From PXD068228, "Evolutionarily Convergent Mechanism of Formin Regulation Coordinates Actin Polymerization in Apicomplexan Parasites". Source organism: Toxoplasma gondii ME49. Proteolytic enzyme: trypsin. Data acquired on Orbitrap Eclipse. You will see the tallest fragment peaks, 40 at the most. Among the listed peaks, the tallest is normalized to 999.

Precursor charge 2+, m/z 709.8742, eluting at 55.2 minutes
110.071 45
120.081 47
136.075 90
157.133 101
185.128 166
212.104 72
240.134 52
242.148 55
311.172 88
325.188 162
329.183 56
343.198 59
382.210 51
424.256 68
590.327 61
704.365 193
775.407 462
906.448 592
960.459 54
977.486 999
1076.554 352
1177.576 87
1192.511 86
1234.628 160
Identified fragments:
* 977.486 = y10
* 906.448 = y9
* 775.407 = y8
* 1076.554 = y11
* 704.365 = y7
* 185.128 = b2
* 325.188 = b4-H2O
* 1234.628 = y13
* 157.133 = a2
* 424.256 = b5-H2O
* 590.327 = y6
* 343.198 = b4
* 329.183 = internal AGTV
* 242.148 = b3
* 960.459 = y10-NH3
What it could be:
1. LAGTVAMANSLAGSR	99%
Mods: none
Formula: C58H103N19O20S
Calculated monoisotopic mass: 1417.7347 Da
Cleavages seen: 8 of 14
Protein match: Uncharacterized protein (TGME49_207370, S8GKV7)
Position in protein: 674-688
Taxon: Toxoplasma gondii
Neutral mass: 1417.734 Da